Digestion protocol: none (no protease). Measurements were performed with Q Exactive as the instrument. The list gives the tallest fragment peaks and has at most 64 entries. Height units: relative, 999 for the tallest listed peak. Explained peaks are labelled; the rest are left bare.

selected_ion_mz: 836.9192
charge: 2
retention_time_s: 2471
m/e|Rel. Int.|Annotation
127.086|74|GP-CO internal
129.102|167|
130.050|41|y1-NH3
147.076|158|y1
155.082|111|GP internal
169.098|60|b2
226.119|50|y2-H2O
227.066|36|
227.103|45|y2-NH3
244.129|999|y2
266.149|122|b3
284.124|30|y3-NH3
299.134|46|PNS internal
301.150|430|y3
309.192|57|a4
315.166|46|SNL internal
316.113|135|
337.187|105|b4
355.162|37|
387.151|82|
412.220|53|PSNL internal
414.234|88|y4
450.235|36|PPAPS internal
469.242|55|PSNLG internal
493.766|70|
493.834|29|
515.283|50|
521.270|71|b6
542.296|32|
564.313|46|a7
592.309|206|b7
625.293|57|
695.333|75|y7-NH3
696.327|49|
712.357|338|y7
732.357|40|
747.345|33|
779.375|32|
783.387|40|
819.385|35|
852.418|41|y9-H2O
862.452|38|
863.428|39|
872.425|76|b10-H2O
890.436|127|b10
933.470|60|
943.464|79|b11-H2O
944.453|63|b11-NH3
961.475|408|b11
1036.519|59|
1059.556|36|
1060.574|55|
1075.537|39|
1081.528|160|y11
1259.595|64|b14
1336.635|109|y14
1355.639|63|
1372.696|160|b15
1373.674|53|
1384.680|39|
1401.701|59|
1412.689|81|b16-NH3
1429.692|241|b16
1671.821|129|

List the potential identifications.
1) APPAPSAPNSAPSNLGPQ: 99%

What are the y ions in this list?
y1, y2, y3, y4, y7, y11 and y14.